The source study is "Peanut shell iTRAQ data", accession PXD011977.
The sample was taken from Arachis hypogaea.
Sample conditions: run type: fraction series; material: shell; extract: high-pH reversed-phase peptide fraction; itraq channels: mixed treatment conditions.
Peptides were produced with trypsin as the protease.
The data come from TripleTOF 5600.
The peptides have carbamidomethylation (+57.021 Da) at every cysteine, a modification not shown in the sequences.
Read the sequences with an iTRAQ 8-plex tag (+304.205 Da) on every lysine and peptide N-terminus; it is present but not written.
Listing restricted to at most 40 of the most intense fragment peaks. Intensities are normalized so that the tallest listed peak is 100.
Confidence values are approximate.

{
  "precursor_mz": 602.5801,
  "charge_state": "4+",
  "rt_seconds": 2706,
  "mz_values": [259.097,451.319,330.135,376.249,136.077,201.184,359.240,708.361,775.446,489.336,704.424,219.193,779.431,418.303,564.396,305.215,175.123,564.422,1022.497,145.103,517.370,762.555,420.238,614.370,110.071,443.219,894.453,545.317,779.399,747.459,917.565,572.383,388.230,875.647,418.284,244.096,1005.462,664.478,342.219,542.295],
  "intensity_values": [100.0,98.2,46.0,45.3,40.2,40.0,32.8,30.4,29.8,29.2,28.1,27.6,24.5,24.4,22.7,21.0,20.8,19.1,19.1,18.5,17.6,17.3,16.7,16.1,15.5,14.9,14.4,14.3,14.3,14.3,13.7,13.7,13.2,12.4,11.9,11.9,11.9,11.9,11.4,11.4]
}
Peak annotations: y3 +ALR at 359.240, y6 +YAD at 708.361, y7 +A at 779.399, y9 +QD at 1022.497, b1 +A at 376.249, b2 +L at 489.336, b4 +TN at 704.424, b5 +A at 775.446, y3-NH3 at 342.219, y9-NH3 at 1005.462, immonium Y at 136.077
Sequence: ALTNAIGNLNVQDAYADALR (0.90)
Mods: only the fixed ones
Molecular formula: C97[13C]7H171N30[15N]O34
Monoisotopic mass: 2406.2810 Da
Mass error: +4.3 ppm
Intensity explained: 29%
Backbone bonds with an ion: 8 of 19
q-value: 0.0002
Observed mass: 2406.291 Da